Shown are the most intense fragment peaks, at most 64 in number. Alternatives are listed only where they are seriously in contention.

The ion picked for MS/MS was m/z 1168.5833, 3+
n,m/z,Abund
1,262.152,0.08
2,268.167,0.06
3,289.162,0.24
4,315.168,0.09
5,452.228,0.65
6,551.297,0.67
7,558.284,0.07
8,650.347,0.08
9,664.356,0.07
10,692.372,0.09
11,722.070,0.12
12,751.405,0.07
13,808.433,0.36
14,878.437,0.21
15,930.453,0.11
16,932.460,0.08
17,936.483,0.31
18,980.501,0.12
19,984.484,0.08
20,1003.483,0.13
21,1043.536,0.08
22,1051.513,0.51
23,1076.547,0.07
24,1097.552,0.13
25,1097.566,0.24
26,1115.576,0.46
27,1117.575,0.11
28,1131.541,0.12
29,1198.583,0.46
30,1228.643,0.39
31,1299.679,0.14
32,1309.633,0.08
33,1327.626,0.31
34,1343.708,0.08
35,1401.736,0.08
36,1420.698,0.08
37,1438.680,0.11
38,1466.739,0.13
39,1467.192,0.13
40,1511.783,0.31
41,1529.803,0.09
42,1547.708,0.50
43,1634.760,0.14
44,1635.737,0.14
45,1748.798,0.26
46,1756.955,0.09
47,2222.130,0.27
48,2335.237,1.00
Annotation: 289.162 [y(2) +NR]; 452.228 [y(3) +Y]; 551.297 [y(4) +V]; 751.405 [y(6) +SI]; 808.433 [y(7) +G]; 936.483 [y(8) +Q]; 1051.513 [y(9) +D]; 1198.583 [y(10) +F]; 1327.626 [y(11) +E]; 1547.708 [y(13) +GY]; 1634.760 [y(14) +S]; 1748.798 [y(15) +N]; 1438.680 [y(26) 2+]; 1115.576 [b(10)]; 558.284 [b(10) 2+]; 1228.643 [b(11) +I]; 1299.679 [b(12) +A]; 650.347 [b(12) 2+]; 1529.803 [b(14) +TE]; 1420.698 [b(26) 2+]; 1309.633 [y(11)-H2O]; 984.484 [b(9)-H2O]; 1097.566 [b(10)-H2O]; 692.372 [b(13)-NH3 2+]; 1511.783 [b(14)-H2O]; 315.168 [internal-LNS]
Potential peptides: {"K[Carbamidomethyl]PPTFTDASIIATELLNSGYEFDQGSIVYNR": "low, 50%", "KPPTFTD[Carbamidomethyl]ASIIATELLNSGYEFDQGSIVYNR": "very low, 10%", "[Carbamidomethyl]-KPPTFTDASIIATELLNSGYEFDQGSIVYNR": "very low, 10%"}
Neutral mass: 3502.728 Da

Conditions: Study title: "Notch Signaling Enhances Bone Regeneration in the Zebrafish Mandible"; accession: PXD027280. Sample: Danio rerio. Homogenized mandible tissue protein (200 µg) digested by FASP with LysC and trypsin, C18 desalted; nanoUPLC 180 min reversed-phase gradient on Q Exactive HF, positive ESI, Top15 data-dependent HCD. The sample: material: regenerating mandible tissue. Digestion: trypsin. What were the spectra measured on? Q Exactive HF. The software merged each recognised isotope cluster into one peak at charge 1.